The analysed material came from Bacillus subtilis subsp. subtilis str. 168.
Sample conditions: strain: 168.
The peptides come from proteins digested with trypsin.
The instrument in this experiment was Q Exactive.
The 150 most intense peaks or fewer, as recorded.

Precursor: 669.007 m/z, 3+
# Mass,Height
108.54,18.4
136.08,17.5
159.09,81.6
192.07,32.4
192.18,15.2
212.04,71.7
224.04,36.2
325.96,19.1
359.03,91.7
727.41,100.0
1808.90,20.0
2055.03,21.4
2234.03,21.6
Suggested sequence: ISSADSM(ox)ASLWIPQLGGQK
How sure: low, 60%
Ion assignments: 727.41 [y7], 159.09 [immonium W]